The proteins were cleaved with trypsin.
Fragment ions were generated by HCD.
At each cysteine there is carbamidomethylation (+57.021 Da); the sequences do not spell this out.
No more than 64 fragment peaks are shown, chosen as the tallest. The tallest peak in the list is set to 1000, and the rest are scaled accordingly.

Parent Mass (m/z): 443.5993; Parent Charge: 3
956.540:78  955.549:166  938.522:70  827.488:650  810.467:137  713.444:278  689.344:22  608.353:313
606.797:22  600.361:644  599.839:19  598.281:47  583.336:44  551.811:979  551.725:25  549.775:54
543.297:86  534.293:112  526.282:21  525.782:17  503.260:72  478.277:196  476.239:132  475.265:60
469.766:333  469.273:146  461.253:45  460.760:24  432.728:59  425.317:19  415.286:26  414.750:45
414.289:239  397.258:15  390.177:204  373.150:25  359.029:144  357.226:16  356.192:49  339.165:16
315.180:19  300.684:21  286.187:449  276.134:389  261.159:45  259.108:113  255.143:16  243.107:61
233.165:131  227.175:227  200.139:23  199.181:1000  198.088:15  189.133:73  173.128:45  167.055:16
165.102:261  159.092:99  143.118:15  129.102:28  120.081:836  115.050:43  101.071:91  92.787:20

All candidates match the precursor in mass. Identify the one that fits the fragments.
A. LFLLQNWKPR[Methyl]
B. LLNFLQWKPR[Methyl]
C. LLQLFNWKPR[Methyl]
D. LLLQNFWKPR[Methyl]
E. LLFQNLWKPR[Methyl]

E = LLFQNLWKPR[Methyl]. A count of matched b and y ions gives 9 for A, 8 for B, 8 for C, 8 for D and 12 for E.

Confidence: 0.99
Assigned peaks:
imm(Q)	101.071
imm(F)	120.081
imm(W)	159.092
y1	189.133
a2	199.181
b2	227.175
int(LF-CO)	233.165
int(QN)	243.107
int(LF)	261.159
int(FQ)	276.134
y2	286.187
y4^2	300.684
int(WK)	315.180
int(QNL)	356.192
y5^2	357.226
int(FQN)	390.177
y3-NH3	397.258
y7-NH3^2	469.766
y7^2	478.277
int(LFQN)	503.260
y8-NH3^2	543.297
y8^2	551.811
y4-NH3	583.336
y9-NH3^2	599.839
y4	600.361
y9^2	608.353
y5	713.444
y6-NH3	810.467
y6	827.488
y7-NH3	938.522
y7	955.549